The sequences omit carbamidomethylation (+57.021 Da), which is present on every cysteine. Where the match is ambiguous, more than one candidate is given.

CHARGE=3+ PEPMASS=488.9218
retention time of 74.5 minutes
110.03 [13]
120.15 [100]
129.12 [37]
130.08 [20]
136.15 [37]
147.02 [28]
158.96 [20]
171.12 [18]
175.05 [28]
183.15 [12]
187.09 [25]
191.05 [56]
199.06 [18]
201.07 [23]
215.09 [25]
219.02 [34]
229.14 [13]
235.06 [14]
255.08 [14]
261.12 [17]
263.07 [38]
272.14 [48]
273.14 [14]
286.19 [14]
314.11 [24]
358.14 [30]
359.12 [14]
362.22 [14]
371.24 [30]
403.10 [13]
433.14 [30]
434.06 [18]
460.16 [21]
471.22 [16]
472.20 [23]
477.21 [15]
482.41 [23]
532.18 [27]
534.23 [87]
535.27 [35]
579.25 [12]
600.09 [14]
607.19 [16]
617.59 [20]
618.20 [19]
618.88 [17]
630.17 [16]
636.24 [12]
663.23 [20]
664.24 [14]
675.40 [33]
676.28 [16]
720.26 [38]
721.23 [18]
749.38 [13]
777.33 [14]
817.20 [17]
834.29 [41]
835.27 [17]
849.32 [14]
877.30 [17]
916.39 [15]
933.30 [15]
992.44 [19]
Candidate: AFVDVVNGEYVPR 99%
Cleavages seen: 10 of 12
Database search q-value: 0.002
Organism: Homo sapiens
Order taken from the database: A1-F2, V3-D4
Marked peaks: 175.05 [y1], 272.14 [y2], 371.24 [y3], 534.23 [y4], 663.23 [y5], 720.26 [y6], 834.29 [y7], 219.02 [b2], 433.14 [b4], 532.18 [b5], 255.08 [y2-NH3], 916.39 [y8-NH3], 201.07 [b2-H2O], 191.05 [a2], 120.15 [immonium F], 136.15 [immonium Y], 535.27 [y4+i], 721.23 [y6+i], 835.27 [y7+i]

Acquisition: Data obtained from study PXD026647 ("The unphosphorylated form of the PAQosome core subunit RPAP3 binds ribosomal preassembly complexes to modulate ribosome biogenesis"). The sample material stems from Homo sapiens. Conditions of this sample: strain: HEK293T; material: cells; extract: anti-FLAG affinity purification. Enzymatic digestion was performed using trypsin. The instrument used was Orbitrap Fusion. MS2 resolution: low (0.5 m/z tolerance).